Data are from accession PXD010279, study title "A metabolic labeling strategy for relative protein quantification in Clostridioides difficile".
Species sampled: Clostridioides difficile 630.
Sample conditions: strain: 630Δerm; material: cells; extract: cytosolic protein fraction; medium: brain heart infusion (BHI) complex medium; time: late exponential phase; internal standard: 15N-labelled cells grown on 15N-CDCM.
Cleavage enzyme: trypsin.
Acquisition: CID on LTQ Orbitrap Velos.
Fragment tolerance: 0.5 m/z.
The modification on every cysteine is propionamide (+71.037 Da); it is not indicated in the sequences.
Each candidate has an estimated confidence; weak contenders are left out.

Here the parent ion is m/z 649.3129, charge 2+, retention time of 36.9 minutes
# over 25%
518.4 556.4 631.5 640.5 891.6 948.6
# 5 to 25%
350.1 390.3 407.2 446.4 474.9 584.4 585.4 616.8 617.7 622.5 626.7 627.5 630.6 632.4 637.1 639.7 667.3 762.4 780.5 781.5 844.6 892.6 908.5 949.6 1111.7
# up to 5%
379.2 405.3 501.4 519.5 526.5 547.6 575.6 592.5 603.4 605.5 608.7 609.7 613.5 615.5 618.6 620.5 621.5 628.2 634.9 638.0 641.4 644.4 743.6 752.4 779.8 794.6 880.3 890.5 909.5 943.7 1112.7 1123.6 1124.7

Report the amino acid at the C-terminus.
Arginine, R.

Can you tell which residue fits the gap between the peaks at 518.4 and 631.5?
The interval measures 113.1 and matches leucine or isoleucine (L/I), residue mass 113.1.

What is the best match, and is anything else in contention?
- GEYGPYIQSQR: secure

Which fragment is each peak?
{"379.2": "a4", "390.3": "y3", "407.2": "b4", "446.4": "y7 2+", "474.9": "y8 2+", "501.4": "y4-NH3", "518.4": "y4", "519.5": "y4 13C", "556.4": "y9 2+", "613.5": "y5-H2O", "631.5": "y5", "632.4": "y5 13C", "640.5": "parent-H2O 2+", "667.3": "b6", "752.4": "a7", "762.4": "b7-H2O", "780.5": "b7", "781.5": "b7 13C", "890.5": "b8-H2O", "891.6": "y7", "892.6": "y7 13C", "908.5": "b8", "909.5": "b8 13C", "948.6": "y8", "949.6": "y8 13C", "1111.7": "y9", "1112.7": "y9 13C", "1123.6": "b10", "1124.7": "b10 13C"}

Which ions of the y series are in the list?
y3, y4, y5, y7, y8 and y9.

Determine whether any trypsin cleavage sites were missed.
Count: 0.

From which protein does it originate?
Glutamate--tRNA ligase (gltX, Q18CD6), residues 84 to 94.